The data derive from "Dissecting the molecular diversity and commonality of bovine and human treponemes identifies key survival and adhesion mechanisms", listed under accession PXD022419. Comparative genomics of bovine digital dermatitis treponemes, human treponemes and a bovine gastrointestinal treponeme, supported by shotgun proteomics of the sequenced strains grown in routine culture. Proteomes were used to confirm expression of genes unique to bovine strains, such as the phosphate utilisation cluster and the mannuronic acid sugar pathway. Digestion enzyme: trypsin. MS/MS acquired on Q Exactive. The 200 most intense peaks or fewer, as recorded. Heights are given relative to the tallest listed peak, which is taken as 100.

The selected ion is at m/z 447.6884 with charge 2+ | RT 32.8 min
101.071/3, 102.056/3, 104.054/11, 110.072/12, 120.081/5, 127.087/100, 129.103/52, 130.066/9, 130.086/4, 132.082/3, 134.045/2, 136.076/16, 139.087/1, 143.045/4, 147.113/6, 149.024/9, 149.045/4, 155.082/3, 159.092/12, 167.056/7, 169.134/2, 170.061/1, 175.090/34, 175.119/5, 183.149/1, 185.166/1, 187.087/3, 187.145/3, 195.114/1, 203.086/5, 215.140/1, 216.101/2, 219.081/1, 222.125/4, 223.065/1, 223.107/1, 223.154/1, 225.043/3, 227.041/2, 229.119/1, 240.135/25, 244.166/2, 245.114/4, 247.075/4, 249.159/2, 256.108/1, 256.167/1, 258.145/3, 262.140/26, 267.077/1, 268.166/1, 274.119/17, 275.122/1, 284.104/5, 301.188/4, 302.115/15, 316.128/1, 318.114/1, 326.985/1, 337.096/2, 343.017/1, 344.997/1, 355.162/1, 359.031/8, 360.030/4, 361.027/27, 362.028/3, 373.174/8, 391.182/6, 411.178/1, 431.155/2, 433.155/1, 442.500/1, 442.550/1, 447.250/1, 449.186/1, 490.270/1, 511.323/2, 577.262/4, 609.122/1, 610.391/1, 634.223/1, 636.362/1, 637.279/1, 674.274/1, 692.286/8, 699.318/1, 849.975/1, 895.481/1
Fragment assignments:
102.056 imm. E
104.054 imm. M
134.045 y1
159.092 imm. W
175.090 a2
203.086 b2
245.114 y2-NH3
262.140 y2
318.114 b3
373.174 y3-H2O
391.182 y3
431.155 internal DWE
433.155 internal MDW
577.262 y4
674.274 y5-H2O
692.286 y5
Candidates, best first: {"AMDWEKD": "99%"}
Backbone bonds with an ion: 5 of 6 | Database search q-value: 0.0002 | Protein: Glycerol kinase (glpK, A0A0B7GW15) | Residues whose order the peaks leave open: A1-M2